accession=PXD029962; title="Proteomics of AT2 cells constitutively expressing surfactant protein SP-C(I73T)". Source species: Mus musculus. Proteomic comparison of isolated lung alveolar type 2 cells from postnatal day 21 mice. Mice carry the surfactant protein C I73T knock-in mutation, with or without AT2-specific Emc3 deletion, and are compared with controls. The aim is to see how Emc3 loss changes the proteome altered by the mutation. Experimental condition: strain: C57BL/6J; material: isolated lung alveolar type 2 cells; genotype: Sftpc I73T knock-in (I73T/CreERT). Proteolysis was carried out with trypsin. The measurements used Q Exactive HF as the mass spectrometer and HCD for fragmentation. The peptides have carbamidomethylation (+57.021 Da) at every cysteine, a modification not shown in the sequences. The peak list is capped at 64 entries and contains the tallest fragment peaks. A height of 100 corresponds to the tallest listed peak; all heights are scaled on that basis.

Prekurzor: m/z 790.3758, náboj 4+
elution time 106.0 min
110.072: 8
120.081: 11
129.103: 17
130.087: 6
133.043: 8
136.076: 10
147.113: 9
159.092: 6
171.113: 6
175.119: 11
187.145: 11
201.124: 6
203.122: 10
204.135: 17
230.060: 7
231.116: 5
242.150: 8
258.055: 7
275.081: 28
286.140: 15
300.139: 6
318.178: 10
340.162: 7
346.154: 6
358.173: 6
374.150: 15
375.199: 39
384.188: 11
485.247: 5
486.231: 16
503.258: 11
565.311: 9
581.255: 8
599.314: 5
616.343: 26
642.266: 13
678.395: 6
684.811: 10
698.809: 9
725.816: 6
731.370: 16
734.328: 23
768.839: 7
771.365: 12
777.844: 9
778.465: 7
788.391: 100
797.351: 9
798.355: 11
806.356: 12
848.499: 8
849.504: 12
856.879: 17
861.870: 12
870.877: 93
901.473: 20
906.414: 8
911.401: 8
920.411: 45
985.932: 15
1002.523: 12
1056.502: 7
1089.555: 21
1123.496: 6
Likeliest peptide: CNVSSLHTSHCLASGEVMVSTLGDLQGNGK
Match probability: 99%
Modified residues: only the fixed ones
Calculated mass: 3157.4591 Da
Precursor mass error: +4.8 ppm
Explained intensity: 81%
Protein's organism: Mus musculus
Order not shown by the fragments: C1-N2, S4-H7, T8-H10
What each peak is: H immonium at 110.072, y1-H2O at 129.103, y1-NH3 at 130.087, a1 at 133.043, y1 at 147.113, internal LG at 171.113, internal SL at 201.124, internal VM-CO at 203.122, y2 at 204.135, internal VM at 231.116, internal LQ at 242.150, b2-NH3 at 258.055, b2 at 275.081, internal GEV at 286.140, y3 at 318.178, a3 at 346.154, y4-NH3 at 358.173, b3 at 374.150, y4 at 375.199, y5-NH3 at 486.231, y5 at 503.258, y6-NH3 at 599.314, y6 at 616.343, b11++ at 642.266, b12++ at 698.809, b13-NH3++ at 725.816, y7 at 731.370, b13++ at 734.328, b14-H2O++ at 768.839, y8-NH3 at 771.365, b14++ at 777.844, y8 at 788.391, b15-H2O++ at 797.351, b7 at 798.355, b15++ at 806.356, b16-H2O++ at 861.870, b16++ at 870.877, y9 at 901.473, b17-H2O++ at 911.401, b17++ at 920.411, b18++ at 985.932, y10 at 1002.523, y11 at 1089.555, b10 at 1123.496